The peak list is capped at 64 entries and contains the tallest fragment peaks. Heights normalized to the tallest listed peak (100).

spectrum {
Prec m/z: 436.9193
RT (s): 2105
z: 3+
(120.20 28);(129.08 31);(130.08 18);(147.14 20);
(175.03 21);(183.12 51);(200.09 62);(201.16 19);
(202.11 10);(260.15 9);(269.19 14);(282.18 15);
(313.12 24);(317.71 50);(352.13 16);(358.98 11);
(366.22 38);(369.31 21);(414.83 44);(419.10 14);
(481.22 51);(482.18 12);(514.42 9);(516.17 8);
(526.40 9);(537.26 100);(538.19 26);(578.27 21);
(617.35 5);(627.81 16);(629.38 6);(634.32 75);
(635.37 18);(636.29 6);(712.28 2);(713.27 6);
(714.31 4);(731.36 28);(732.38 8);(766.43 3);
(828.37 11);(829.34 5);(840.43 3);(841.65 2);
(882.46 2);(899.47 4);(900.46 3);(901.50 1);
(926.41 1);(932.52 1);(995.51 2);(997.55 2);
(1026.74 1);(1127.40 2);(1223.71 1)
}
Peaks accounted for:
m/z 175.03: y1
m/z 369.31: y3
m/z 537.26: y5
m/z 269.19: y5++
m/z 634.32: y6
m/z 317.71: y6++
m/z 731.36: y7
m/z 366.22: y7++
m/z 828.37: y8
m/z 414.83: y8++
m/z 899.47: y9
m/z 200.09: b2
m/z 313.12: b3
m/z 481.22: b5
m/z 578.27: b6
m/z 352.13: y3-NH3
m/z 617.35: y6-NH3
m/z 882.46: y9-NH3
m/z 183.12: b2-NH3
m/z 482.18: b5 isotope
m/z 538.19: y5 isotope
m/z 635.37: y6 isotope
m/z 732.38: y7 isotope
m/z 829.34: y8 isotope
m/z 900.46: y9 isotope
Peptide call: AQLPAPPPPAPPR
Confidence: near certain
PTMs: none
Chemical formula: C61H97N17O15
Monoisotopic mass: 1307.7350 Da
Precursor mass error: +0.8 ppm
Share of listed intensity explained: 73%
Bonds covered: 9 of 12
Source protein: Protein FAM171A2 (Fam171a2, A2A699)
Location: 707-719
Organism: Mus musculus
Precursor neutral mass: 1307.736 Da
Order not shown by the fragments: A1-Q2, P9-A10

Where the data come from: Species of origin: Mus musculus. Experimental condition: strain: Swiss; material: brain synaptic membrane fraction; time: postnatal day 15; extract: co-immunoprecipitation, on-bead tryptic digest. The proteins underwent trypsin digestion. The mass spectrometer used was Orbitrap Fusion, with HCD as the fragmentation method. Fragment tolerance: 0.5 m/z.